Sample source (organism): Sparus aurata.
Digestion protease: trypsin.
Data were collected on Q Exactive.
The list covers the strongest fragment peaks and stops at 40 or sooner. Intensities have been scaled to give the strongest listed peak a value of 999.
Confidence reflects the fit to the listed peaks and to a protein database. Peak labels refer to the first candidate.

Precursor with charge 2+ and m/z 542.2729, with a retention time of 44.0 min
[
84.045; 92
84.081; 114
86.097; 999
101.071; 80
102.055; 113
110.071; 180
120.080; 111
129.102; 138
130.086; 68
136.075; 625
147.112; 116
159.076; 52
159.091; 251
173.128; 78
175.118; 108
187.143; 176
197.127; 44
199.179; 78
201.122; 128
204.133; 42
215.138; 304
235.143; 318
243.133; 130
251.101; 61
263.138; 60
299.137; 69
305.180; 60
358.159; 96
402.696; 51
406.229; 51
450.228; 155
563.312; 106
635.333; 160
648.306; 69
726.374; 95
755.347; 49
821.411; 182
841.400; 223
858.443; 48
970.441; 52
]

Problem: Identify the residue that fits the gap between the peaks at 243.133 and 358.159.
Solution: That is a gap of 115.026, so it matches aspartate (D) (residue mass 115.027).

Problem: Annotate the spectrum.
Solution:
mz,ion
84.045,imm E-H2O
86.097,imm L/I
102.055,imm E
136.075,imm Y
173.128,int. IS-CO
175.118,y1
201.122,int. IS
215.138,a2
243.133,b2
358.159,b3
450.228,y4
563.312,y5
726.374,y6
841.400,y7
970.441,y8

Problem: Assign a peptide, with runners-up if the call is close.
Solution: LEDYISTSR
Assignment confidence: highly likely
Lower-ranked matches: -

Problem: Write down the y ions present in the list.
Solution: y1, y4, y5, y6, y7 and y8.

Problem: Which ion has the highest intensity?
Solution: That's imm L/I at m/z 86.097, in other words the immonium ion of leucine or isoleucine.

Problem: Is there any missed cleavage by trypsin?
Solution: The peptide contains none.